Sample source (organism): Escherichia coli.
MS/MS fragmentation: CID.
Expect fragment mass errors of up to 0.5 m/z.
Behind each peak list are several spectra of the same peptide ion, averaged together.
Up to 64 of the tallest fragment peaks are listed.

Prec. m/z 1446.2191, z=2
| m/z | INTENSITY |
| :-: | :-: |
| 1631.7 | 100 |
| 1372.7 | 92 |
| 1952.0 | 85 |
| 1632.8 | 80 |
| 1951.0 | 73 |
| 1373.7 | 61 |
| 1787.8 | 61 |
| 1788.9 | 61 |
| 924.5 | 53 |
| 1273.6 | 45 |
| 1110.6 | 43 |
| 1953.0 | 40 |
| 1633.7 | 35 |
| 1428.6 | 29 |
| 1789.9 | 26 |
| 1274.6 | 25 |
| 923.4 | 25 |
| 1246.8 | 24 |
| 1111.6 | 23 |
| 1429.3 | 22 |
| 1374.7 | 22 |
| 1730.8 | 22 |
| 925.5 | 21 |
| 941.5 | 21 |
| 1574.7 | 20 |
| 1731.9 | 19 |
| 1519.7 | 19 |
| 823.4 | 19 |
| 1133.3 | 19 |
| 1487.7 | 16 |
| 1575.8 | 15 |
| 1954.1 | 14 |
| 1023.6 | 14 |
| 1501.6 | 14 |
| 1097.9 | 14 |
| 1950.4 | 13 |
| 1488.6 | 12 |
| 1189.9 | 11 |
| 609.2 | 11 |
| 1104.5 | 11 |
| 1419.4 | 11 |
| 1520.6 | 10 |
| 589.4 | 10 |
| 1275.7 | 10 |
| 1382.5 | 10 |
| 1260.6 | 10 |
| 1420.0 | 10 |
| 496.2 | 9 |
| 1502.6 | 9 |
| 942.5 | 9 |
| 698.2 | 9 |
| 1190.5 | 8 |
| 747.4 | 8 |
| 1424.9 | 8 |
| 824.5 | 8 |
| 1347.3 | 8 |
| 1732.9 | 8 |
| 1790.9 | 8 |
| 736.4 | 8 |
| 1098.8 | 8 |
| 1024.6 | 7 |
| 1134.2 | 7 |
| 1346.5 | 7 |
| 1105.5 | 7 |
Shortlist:
* EAAEILAKDYGVGSDVYSVTSFTELAR - very high
Theoretical neutral mass: 2890.4236 Da
Intensity explained: 78%
Bonds covered: 18 of 26
Protein match: Pyruvate dehydrogenase E1 component (aceE, P0AFG8)
Position in protein: 741-767
Taxon: Escherichia coli
Assigned peaks: y(15)+ (1631.7); y(12)+ (1372.7); y(18)+ M+1 (1952.0); y(15)+ M+1 (1632.8); y(18)+ (1951.0); y(12)+ M+1 (1373.7); y(17)+ (1787.8); y(17)+ M+1 (1788.9); y(8)+ (924.5); y(11)+ (1273.6); y(10)+ (1110.6); y(11)+ M+1 (1274.6); b(9)-H2O+ (923.4); y(10)+ M+1 (1111.6); y(16)+ (1730.8); y(8)+ M+1 (925.5); b(9)+ (941.5); y(14)+ (1574.7); y(16)+ M+1 (1731.9); b(15)+ (1519.7); y(7)+ (823.4); y(21)++ (1133.3); y(13)+ (1487.7); y(14)+ M+1 (1575.8); y(9)+ (1023.6); b(15)-H2O+ (1501.6); y(13)+ M+1 (1488.6); y(22)++ (1189.9); b(6)-H2O+ (609.2); b(10)+ (1104.5); b(15)+ M+1 (1520.6); y(5)+ (589.4); b(12)+ (1260.6); b(5)-H2O+ (496.2); b(15)-H2O+ M+1 (1502.6); b(9)+ M+1 (942.5); b(7)+ (698.2); y(7)+ M+1 (824.5); y(6)+ (736.4); y(9)+ M+1 (1024.6); y(25)++ (1346.5); b(10)+ M+1 (1105.5)